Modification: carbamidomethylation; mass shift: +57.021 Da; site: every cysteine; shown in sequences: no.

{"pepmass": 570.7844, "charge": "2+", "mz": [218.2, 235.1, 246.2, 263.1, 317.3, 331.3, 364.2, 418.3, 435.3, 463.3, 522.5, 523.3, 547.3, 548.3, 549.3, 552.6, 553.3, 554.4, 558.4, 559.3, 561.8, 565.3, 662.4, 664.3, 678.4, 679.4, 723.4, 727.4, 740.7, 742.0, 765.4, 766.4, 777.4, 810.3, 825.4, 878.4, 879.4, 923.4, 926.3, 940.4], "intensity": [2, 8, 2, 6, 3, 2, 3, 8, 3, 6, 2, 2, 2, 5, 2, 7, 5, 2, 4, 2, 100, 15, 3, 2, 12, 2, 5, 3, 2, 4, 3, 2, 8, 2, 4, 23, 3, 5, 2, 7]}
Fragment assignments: [(218.2, "y2"), (235.1, "a2"), (263.1, "b2"), (331.3, "y3"), (364.2, "b3"), (548.3, "b5-H2O"), (549.3, "b5-H2O M+1"), (558.4, "y5-NH3"), (561.8, "precursor-H2O^2"), (662.4, "y6"), (777.4, "y7"), (810.3, "b7"), (878.4, "y8"), (879.4, "y8 M+1"), (923.4, "b8")]
Best match: DFTDSMLIAK - 0.99
Molecular formula: C50H81N11O17S
Precursor mass error: +0.9 ppm
Order not fixed by the main ion series: D1-F2, S5-L7, A9-K10

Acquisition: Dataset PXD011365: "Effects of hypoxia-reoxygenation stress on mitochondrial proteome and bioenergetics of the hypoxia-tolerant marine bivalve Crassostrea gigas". Sample: Magallana gigas. Sample details: material: gill mitochondria; extract: phosphoprotein-enriched mitochondrial proteins. enzyme=trypsin. Fragment masses are of low resolution, good to about 0.5 m/z.